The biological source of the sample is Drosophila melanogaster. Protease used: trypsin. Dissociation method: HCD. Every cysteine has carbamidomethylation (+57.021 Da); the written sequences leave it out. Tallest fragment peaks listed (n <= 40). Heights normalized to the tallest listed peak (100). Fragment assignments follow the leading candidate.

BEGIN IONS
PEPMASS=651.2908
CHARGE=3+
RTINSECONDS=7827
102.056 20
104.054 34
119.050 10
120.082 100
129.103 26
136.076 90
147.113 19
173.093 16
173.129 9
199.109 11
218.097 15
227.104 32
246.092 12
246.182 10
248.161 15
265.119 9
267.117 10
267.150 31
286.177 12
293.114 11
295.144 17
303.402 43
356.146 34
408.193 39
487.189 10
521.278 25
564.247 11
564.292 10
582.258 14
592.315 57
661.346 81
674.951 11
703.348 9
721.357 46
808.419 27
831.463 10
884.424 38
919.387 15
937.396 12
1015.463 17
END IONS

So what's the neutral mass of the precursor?
First m/z − 1.00728, then × 3: 1950.851 Da.

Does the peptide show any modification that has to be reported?
No, none.

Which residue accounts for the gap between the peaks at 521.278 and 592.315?
A residue mass of 71.037, that of alanine (A), matches the observed gap of 71.037.

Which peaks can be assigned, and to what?
imm. E (102.056); imm. M (104.054); imm. F (120.082); y1-H2O (129.103); imm. Y (136.076); y1 (147.113); internal TP (199.109); internal PE (227.104); y2 (248.161); internal YE-CO (265.119); a2 (267.150); internal YE (293.114); b2 (295.144); internal PEE (356.146); y3 (408.193); internal PEEM (487.189); y4 (521.278); b5-H2O (564.247); b5 (582.258); y5 (592.315); y6-H2O (703.348); y6 (721.357); y7 (884.424); b8-H2O (919.387); b8 (937.396); y8 (1015.463)

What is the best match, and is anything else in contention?
* FFEGTPEEMYEALCTK	99%

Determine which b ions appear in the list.
b2, b5 and b8.

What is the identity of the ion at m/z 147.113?
m/z 147.113 is labelled y1, which refers to the last residue (K), charge 1+.